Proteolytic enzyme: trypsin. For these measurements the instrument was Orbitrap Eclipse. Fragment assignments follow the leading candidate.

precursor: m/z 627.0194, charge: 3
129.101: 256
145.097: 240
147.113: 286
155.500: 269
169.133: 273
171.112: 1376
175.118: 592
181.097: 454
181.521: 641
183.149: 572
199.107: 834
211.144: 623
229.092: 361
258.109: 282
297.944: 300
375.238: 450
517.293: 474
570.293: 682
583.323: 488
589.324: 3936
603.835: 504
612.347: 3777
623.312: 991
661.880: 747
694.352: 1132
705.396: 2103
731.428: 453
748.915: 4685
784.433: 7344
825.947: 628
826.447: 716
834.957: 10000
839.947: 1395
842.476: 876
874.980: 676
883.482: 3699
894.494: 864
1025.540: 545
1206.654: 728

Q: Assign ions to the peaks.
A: 175.118 y1 +R, 375.238 y3 +SL, 842.476 y7, 612.347 y10++ +PQR, 661.880 y11++ +V, 705.396 y12++ +S, 748.915 y13++ +S, 784.433 y14++ +A, 834.957 y15++ +T, 883.482 y16++ +P, 589.324 y16+++, 211.144 b2 +IP, 1206.654 y10-NH3, 603.835 y10-NH3++, 825.947 y15-H2O++, 826.447 y15-NH3++, 874.980 y16-NH3++, 183.149 a2, 171.112 PT-CO internal, 181.097 PT-H2O internal, 199.107 PT internal, 258.109 QE internal

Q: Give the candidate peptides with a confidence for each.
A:
- IPTASSVPQRPLQESLR [confident]